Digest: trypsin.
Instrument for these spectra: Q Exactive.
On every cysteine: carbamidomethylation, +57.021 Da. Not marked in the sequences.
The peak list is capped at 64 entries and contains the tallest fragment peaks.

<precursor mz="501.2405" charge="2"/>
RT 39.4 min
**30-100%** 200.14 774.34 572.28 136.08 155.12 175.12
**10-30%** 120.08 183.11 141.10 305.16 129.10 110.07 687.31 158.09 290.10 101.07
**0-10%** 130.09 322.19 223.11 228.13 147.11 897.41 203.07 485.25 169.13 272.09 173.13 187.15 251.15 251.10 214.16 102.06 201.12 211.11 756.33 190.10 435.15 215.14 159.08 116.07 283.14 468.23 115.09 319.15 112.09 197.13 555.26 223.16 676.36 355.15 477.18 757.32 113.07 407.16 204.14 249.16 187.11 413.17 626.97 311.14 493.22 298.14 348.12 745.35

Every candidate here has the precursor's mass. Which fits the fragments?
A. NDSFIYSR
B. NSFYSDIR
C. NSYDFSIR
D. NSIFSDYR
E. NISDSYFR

Candidate E: NISDSYFR.

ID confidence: high
Assignments: 112.09 is Imm-R-NH3; 120.08 is Imm-F; 136.08 is Imm-Y; 158.09 is y1-NH3; 173.13 is internal IS-CO; 175.12 is y1; 183.11 is internal IS-H2O; 200.14 is a2; 201.12 is internal IS; 203.07 is internal SD; 211.11 is b2-NH3; 223.11 is internal SY-CO; 228.13 is b2; 251.10 is internal SY; 272.09 is internal SDS-H2O; 283.14 is internal YF-CO; 290.10 is internal SDS; 298.14 is b3-NH3; 305.16 is y2-NH3; 311.14 is internal YF; 322.19 is y2; 413.17 is b4-NH3; 468.23 is y3-NH3; 485.25 is y3; 555.26 is y4-NH3; 572.28 is y4; 687.31 is y5; 756.33 is y6-H2O; 757.32 is y6-NH3; 774.34 is y6